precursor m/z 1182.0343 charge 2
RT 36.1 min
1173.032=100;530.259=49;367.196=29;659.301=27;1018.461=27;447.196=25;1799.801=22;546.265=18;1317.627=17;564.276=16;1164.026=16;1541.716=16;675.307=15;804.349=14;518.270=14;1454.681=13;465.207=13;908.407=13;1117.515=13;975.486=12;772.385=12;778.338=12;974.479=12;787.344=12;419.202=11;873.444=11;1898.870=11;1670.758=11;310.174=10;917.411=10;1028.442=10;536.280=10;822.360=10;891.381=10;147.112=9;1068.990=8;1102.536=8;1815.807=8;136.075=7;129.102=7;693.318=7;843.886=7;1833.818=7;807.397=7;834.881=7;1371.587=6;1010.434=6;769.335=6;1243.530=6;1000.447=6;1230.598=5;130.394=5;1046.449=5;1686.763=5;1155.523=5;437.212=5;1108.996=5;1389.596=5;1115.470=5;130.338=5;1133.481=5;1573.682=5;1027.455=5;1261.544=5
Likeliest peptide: EPTHVEESHSQQTTLEYGYK (very high)
Modifications: none
Elemental formula: C102H151N27O38
Theoretical neutral mass: 2362.0713 Da
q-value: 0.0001
Order not fixed by the main ion series: none
Peak assignments: 147.112 -> y1 | 310.174 -> y2 | 367.196 -> y3 | 530.259 -> y4 | 659.301 -> y5 | 772.385 -> y6 | 974.479 -> y8 | 1102.536 -> y9 | 1230.598 -> y10 | 1317.627 -> y11 | 1454.681 -> y12 | 1541.716 -> y13 | 1670.758 -> y14 | 1799.801 -> y15 | 1898.870 -> y16 | 1018.461 -> y17^2 | 1068.990 -> y18^2 | 1117.515 -> y19^2 | 465.207 -> b4 | 564.276 -> b5 | 693.318 -> b6 | 822.360 -> b7 | 1046.449 -> b9 | 1133.481 -> b10 | 1261.544 -> b11 | 1389.596 -> b12 | 1833.818 -> b16 | 917.411 -> b16^2 | 1027.455 -> b18^2 | 129.102 -> y1-H2O | 447.196 -> b4-H2O | 546.265 -> b5-H2O | 675.307 -> b6-H2O | 804.349 -> b7-H2O | 891.381 -> b8-H2O | 1028.442 -> b9-H2O | 1115.470 -> b10-H2O | 1243.530 -> b11-H2O | 1371.587 -> b12-H2O | 1573.682 -> b14-H2O | 787.344 -> b14-H2O^2 | 1686.763 -> b15-H2O | 843.886 -> b15-H2O^2 | 1815.807 -> b16-H2O | 908.407 -> b16-H2O^2 | 437.212 -> a4 | 536.280 -> a5 | 1173.032 -> precursor-H2O^2 | 136.075 -> immonium Y | 975.486 -> y8 13C

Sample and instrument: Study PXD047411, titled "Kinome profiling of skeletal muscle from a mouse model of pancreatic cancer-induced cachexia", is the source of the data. The sample is from Mus musculus. Recorded for this sample: strain: C57BL/6J; material: quadriceps muscle; extract: multiplexed kinase inhibitor bead enrichment. The digest was prepared with trypsin. For these measurements the instrument was Q Exactive HF and fragmentation was done by HCD.